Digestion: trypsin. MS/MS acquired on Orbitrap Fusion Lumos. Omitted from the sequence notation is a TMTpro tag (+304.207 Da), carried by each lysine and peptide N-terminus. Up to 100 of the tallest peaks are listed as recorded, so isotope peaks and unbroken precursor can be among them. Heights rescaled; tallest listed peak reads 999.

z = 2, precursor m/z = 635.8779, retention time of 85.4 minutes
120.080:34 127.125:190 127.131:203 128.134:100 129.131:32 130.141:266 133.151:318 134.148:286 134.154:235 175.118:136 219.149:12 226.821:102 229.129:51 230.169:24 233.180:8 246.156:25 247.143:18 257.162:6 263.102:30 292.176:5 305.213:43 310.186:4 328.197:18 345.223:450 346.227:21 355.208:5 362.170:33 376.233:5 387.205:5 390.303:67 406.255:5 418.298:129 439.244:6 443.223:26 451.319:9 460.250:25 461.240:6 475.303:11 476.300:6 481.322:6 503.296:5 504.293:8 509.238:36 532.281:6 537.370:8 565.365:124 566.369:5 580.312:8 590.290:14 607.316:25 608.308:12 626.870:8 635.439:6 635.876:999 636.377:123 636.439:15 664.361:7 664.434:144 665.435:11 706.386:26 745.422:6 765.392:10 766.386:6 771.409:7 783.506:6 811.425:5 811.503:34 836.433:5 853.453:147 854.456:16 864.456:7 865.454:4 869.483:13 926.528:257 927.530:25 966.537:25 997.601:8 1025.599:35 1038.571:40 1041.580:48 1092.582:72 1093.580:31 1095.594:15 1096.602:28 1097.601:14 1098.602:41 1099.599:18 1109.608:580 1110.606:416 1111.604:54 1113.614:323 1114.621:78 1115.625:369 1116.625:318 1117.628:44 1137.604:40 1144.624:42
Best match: IFVFDVAR, probability 0.99
Formula: C55[13C]7H96N12[15N]2O14
Intensity explained: 62%
Bond coverage: 7 of 7
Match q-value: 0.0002
Residues whose order the peaks leave open: none
Fragment matches:
120.080,Imm-F
127.125,reporter ion
127.131,reporter ion
128.134,reporter ion
129.131,reporter ion
130.141,reporter ion
133.151,reporter ion
134.148,reporter ion
134.154,reporter ion
175.118,y1
219.149,internal FV-CO
229.129,y2-NH3
246.156,y2
247.143,internal FV
263.102,internal FD
305.213,whole tag
328.197,y3-NH3
345.223,y3
346.227,y3 iso1
362.170,internal VFD
390.303,a1
418.298,b1
443.223,y4-NH3
460.250,y4
461.240,internal VFDV
509.238,internal FVFD
537.370,a2
565.365,b2
566.369,b2 iso1
590.290,y5-NH3
607.316,y5
626.870,precursor-H2O++
635.876,precursor++
636.377,precursor++ iso1
664.434,b3
665.435,b3 iso1
706.386,y6
783.506,a4
811.503,b4
836.433,y7-NH3
853.453,y7
854.456,y7 iso1
926.528,b5
927.530,b5 iso1
997.601,a6
1025.599,b6